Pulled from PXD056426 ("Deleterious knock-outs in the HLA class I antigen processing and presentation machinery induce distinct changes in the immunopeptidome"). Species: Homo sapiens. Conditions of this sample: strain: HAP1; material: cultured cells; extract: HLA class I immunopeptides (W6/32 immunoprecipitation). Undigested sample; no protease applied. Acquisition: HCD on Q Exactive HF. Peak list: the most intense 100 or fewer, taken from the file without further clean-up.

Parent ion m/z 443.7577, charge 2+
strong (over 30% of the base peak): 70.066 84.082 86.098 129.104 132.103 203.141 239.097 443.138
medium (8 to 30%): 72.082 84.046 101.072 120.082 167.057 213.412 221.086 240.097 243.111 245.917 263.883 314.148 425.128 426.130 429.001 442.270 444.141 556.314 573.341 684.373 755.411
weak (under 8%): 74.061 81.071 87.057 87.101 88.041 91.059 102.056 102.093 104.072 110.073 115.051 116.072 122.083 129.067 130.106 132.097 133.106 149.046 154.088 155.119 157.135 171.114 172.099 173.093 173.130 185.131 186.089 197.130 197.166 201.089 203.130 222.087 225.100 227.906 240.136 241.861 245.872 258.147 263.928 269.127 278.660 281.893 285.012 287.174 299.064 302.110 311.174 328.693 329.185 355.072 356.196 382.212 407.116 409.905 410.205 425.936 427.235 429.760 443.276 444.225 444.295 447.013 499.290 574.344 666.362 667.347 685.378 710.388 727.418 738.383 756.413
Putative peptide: KEALGGQAL
How sure: 0.99
Monoisotopic mass: 885.4920 Da
Precursor error: +10.0 ppm
Species: Homo sapiens
Neutral mass: 885.501 Da
Residues the ladder does not order: K1-E2, L4-G5
Fragment assignments: 132.103 (y1), 203.141 (y2), 258.147 (b2), 329.185 (b3), 499.290 (b5), 556.314 (b6), 278.660 (b6++), 684.373 (b7), 755.411 (b8), 185.131 (y2-H2O), 240.136 (b2-H2O), 311.174 (b3-H2O), 666.362 (b7-H2O), 667.347 (b7-NH3), 738.383 (b8-NH3), 727.418 (a8), 243.111 (internal GGQ), 314.148 (internal GGQA), 356.196 (internal LGGQ), 84.046 (imm E-H2O), 84.082 (imm K-NH3), 86.098 (imm L/I), 101.072 (imm Q), 102.056 (imm E), 87.101 (imm L/I iso1), 133.106 (y1 iso1), 685.378 (b7 iso1), 756.413 (b8 iso1)